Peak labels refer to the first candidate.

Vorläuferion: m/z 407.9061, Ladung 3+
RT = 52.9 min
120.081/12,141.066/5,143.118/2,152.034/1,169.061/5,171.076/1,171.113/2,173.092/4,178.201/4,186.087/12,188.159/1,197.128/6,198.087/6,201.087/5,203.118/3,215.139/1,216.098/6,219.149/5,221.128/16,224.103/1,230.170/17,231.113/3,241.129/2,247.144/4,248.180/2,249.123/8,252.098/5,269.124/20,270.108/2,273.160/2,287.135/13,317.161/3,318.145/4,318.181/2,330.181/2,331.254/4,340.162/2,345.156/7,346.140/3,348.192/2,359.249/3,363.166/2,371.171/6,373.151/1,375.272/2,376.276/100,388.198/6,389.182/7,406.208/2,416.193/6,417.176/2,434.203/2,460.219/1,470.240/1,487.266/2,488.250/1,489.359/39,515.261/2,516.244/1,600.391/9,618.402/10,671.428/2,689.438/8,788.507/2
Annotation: Imm-F at 120.081, internal VA-CO at 143.118, b2-NH3+ at 169.061, internal VA at 171.113, internal AE-CO at 173.092, b2+ at 186.087, internal NT-H2O at 198.087, internal AE at 201.087, internal NT at 216.098, internal FV-CO at 219.149, internal TF-CO at 221.128, intact tag at 230.170, internal TF-H2O at 231.113, internal FV at 247.144, internal TF at 249.123, b3-H2O+ at 269.124, b3-NH3+ at 270.108, b3+ at 287.135, internal FVA at 318.181, internal TFV-H2O at 330.181, internal NTF-H2O at 345.156, internal TFV at 348.192, y1-NH3+ at 359.249, internal NTF at 363.166, y1+ at 376.276, a4+ at 406.208, b4-H2O+ at 416.193, b4-NH3+ at 417.176, b4+ at 434.203, y2+ at 489.359, b5-H2O+ at 515.261, b5-NH3+ at 516.244, y3-H2O+ at 600.391, y3+ at 618.402, y4-H2O+ at 671.428, y4+ at 689.438, y5+ at 788.507
First choice: ANTFVAELK[+229.1629]
Probability: 99%
Other contenders: -
Modifications: a TMT 6/10/11-plex tag on K9; Molecular formula: C53[13C]4H93N12[15N]O16; Calculated monoisotopic mass: 1220.6968 Da; Share of listed intensity explained: 81%; Bonds covered: 7 of 8; Source protein: Malate dehydrogenase, mitochondrial (Mdh2, P08249); Protein positions: 177-185; Precursor neutral mass: 1220.696 Da; Order not fixed by the main ion series: A1-N2

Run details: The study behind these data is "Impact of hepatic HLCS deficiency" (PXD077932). The sample was obtained from Mus musculus. Conditions of this sample: run type: fraction series; material: liver; genotype: Hlcs floxed; time: 24 h fasted; tmt mix: eGFP-injected control and iCre-injected Hlcs liver knockout; fraction: 16. The peptides result from digestion with trypsin. Peptides were fragmented with HCD and the spectra were recorded on Orbitrap Fusion Lumos.